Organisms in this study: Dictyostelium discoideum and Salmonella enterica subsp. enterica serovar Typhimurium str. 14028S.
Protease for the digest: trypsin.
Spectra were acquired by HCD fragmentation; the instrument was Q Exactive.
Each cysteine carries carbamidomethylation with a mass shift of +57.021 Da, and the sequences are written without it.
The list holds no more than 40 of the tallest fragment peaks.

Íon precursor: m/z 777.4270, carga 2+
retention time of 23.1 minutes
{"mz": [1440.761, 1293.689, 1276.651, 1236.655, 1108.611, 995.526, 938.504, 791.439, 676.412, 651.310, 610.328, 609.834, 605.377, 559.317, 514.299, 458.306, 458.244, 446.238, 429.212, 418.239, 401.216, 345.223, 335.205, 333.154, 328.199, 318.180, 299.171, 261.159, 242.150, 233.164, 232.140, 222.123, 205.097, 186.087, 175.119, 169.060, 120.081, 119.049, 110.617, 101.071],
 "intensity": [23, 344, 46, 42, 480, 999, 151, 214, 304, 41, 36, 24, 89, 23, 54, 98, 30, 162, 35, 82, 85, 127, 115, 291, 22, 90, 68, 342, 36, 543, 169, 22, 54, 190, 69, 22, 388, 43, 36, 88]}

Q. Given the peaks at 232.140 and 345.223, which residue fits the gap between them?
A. Gap: 113.083 | Match: leucine or isoleucine (L/I) | Residue mass: 113.084

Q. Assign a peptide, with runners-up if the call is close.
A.
#1 IFGQLGFDAFIIGR | firm

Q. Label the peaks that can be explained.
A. 995.526 (y9+), 233.164 (a2+), 1108.611 (y10+), 120.081 (Imm-F), 1293.689 (y12+), 261.159 (b2+), 676.412 (y6+), 333.154 (int(FGQ)), 791.439 (y7+), 186.087 (int(GQ)), 232.140 (y2+), 446.238 (b4+), 938.504 (y8+), 345.223 (y3+), 458.306 (y4+), 318.180 (b3+), 605.377 (y5+), 101.071 (Imm-Q), 175.119 (y1+), 299.171 (int(GQL)), 205.097 (int(FG)), 242.150 (int(QL)), 610.328 (y11-NH3++), 429.212 (b4-NH3+), 609.834 (y11-H2O++), 1440.761 (y13+), 559.317 (b5+), 328.199 (y3-NH3+)